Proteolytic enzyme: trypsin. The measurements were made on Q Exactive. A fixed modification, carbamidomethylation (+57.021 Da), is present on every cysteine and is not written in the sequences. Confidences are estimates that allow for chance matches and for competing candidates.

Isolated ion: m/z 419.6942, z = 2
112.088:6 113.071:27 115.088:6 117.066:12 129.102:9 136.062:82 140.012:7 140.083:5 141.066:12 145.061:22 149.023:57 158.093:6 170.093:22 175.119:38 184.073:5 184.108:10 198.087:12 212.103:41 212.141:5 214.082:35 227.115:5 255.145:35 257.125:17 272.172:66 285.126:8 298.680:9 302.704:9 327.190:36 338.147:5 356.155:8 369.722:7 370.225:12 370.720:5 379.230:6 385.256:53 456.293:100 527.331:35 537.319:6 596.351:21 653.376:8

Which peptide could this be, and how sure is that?
SGS[+79.9663]AALPR
Probability correct: 99%
Next best: none

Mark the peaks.
112.088 R-NH3 immonium; 117.066 a2; 145.061 b2; 158.093 y1-NH3; 175.119 y1; 214.082 b3-H3PO4; 255.145 y2-NH3; 272.172 y2; 298.680 y6-H3PO4 2+; 327.190 y7-H3PO4 2+; 356.155 b5-H3PO4; 385.256 y3; 456.293 y4; 527.331 y5; 596.351 y6-H3PO4; 653.376 y7-H3PO4

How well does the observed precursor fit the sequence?
m/z calculated: 419.6946. Resulting error: -0.9 ppm.

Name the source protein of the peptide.
Uncharacterized protein (NCU01910, Q7SH96), residues 1508 to 1515.